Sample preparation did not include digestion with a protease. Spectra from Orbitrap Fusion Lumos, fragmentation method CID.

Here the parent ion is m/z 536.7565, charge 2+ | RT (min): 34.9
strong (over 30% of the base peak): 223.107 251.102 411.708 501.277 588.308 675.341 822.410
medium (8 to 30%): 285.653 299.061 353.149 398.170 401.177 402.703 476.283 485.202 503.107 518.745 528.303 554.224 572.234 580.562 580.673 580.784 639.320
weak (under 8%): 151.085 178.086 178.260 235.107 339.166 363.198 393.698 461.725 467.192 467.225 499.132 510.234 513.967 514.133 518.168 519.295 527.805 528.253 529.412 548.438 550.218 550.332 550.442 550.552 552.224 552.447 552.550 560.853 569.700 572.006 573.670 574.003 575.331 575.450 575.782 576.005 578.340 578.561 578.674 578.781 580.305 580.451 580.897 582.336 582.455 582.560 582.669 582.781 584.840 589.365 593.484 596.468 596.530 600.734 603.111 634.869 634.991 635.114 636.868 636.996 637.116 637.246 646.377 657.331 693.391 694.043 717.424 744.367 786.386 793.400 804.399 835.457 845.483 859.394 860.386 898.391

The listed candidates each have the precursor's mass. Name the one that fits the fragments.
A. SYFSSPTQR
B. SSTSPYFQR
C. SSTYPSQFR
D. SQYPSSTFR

Option A. b and y ions matched: 10 for A, 1 for B, 1 for C and 1 for D.

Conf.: very high
Labelled peaks: 223.107: a2, 235.107: internal FS, 251.102: b2, 285.653: y5-H2O++, 398.170: b3, 402.703: y7-H2O++, 411.708: y7++, 467.192: b4-H2O, 485.202: b4, 501.277: y4, 554.224: b5-H2O, 572.234: b5, 588.308: y5, 657.331: y6-H2O, 675.341: y6, 804.399: y7-H2O, 822.410: y7, 898.391: b8